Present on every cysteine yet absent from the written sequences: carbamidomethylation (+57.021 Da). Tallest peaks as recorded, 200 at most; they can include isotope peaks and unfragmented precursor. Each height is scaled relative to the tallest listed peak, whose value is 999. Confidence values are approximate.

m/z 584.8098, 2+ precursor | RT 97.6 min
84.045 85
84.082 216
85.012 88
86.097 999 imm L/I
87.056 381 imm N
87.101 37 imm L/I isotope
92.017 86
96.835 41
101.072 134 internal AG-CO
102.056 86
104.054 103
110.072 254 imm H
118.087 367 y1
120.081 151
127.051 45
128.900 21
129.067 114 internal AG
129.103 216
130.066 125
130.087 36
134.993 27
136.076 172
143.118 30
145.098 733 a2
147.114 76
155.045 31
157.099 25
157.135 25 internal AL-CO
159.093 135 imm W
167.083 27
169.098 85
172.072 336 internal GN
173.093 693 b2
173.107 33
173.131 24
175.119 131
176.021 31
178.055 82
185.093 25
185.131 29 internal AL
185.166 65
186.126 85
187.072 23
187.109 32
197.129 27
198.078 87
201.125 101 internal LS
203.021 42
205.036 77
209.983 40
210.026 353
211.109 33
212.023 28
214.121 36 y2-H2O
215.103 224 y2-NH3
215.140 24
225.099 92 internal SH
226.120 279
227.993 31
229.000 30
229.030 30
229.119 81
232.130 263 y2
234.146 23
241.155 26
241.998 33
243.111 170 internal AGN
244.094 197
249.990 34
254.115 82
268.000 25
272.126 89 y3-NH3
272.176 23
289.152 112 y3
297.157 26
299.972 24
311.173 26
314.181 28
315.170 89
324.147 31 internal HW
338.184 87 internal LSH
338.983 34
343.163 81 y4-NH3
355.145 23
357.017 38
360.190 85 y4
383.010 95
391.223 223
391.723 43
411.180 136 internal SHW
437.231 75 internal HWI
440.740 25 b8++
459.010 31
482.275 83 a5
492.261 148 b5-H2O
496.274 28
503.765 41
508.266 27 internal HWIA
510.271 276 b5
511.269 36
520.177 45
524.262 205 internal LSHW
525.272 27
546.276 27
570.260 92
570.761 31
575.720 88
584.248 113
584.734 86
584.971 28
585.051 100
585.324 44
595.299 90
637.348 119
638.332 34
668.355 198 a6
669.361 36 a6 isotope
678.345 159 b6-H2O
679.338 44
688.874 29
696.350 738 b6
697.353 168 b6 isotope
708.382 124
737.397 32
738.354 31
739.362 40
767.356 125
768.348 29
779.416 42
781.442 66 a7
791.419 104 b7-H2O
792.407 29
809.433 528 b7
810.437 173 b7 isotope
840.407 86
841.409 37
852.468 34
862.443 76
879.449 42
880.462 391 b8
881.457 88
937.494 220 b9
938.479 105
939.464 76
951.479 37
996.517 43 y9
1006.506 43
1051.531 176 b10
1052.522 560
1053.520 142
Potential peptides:
* TALSHWIAGNV (high)
Monoisotopic mass: 1167.6037 Da; Mass error: +1.2 ppm; Share of listed intensity explained: 56%; Cleavages seen: 7 of 10; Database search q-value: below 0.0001

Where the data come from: Protease used: trypsin. Source instrument: Q Exactive.